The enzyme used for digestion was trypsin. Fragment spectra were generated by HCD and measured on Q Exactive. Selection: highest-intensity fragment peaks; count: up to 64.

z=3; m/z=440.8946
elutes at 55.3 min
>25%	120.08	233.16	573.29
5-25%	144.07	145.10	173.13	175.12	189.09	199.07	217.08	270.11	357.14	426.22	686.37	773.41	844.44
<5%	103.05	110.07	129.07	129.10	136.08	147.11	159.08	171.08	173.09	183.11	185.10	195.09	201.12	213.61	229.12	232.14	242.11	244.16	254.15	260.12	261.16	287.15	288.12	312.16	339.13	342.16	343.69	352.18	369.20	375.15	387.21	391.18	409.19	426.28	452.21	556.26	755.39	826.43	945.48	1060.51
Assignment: FIDTASIFGHGR (confidence 0.99)
Molecular formula: C60H89N17O17 | Theoretical neutral mass: 1319.6622 Da | Share of listed intensity explained: 91% | Backbone bonds with an ion: 10 of 11 | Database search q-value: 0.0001
Labelled peaks: imm. H = 110.07 | imm. F = 120.08 | TA-CO internal = 145.10 | AS internal = 159.08 | TA internal = 173.09 | SI-CO internal = 173.13 | y1 = 175.12 | SI-H2O internal = 183.11 | y3^2 = 185.10 | DT-CO internal = 189.09 | GH internal = 195.09 | DT-H2O internal = 199.07 | SI internal = 201.12 | y4^2 = 213.61 | DT internal = 217.08 | ID internal = 229.12 | y2 = 232.14 | a2 = 233.16 | TAS-H2O internal = 242.11 | TAS internal = 260.12 | b2 = 261.16 | DTA-H2O internal = 270.11 | y5^2 = 287.15 | DTA internal = 288.12 | FGH internal = 342.16 | y6^2 = 343.69 | y3-NH3 = 352.18 | y3 = 369.20 | DTAS internal = 375.15 | y7^2 = 387.21 | y4-NH3 = 409.19 | y4 = 426.22 | y5-NH3 = 556.26 | y5 = 573.29 | y6 = 686.37 | y7-H2O = 755.39 | y7 = 773.41 | y8-H2O = 826.43 | y8 = 844.44 | y9 = 945.48 | y10 = 1060.51